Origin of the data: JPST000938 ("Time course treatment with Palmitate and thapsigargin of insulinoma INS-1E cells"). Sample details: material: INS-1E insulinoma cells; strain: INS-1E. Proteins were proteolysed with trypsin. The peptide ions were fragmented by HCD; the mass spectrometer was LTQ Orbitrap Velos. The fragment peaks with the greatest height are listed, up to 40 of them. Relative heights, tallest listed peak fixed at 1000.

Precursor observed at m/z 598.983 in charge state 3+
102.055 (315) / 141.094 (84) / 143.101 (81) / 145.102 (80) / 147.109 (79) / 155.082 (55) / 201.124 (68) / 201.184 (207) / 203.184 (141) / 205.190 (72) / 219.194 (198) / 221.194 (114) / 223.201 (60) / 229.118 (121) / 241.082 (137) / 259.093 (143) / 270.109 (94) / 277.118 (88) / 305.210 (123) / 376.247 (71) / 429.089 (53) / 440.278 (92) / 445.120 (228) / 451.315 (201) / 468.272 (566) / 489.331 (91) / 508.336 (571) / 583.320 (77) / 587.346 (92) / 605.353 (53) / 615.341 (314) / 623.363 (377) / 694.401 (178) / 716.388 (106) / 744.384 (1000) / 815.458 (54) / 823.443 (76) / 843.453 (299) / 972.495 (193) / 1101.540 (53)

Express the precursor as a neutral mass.
1793.927 Da = 3 × (m/z − 1.00728).

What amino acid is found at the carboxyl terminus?
K, that is, lysine.

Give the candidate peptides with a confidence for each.
[iTRAQ8plex]-YFEVEEADGK[iTRAQ8plex]
P(correct): 99%

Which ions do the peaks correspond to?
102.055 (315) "E immonium" / 141.094 (84) "?" / 143.101 (81) "?" / 145.102 (80) "?" / 147.109 (79) "?" / 155.082 (55) "?" / 201.124 (68) "int(EV-CO)" / 201.184 (207) "?" / 203.184 (141) "?" / 205.190 (72) "?" / 219.194 (198) "?" / 221.194 (114) "?" / 223.201 (60) "?" / 229.118 (121) "int(EV)" / 241.082 (137) "int(EE-H2O)" / 259.093 (143) "int(EE)" / 270.109 (94) "?" / 277.118 (88) "int(FE)" / 305.210 (123) "intact tag" / 376.247 (71) "?" / 429.089 (53) "?" / 440.278 (92) "a1" / 445.120 (228) "?" / 451.315 (201) "y1" / 468.272 (566) "b1" / 489.331 (91) "?" / 508.336 (571) "y2" / 583.320 (77) "?" / 587.346 (92) "a2" / 605.353 (53) "y3-H2O" / 615.341 (314) "b2" / 623.363 (377) "y3" / 694.401 (178) "y4" / 716.388 (106) "a3" / 744.384 (1000) "b3" / 815.458 (54) "a4" / 823.443 (76) "y5" / 843.453 (299) "b4" / 972.495 (193) "b5" / 1101.540 (53) "b6"

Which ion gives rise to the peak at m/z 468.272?
m/z 468.272 = b1; the first residue (Y), charge 1+.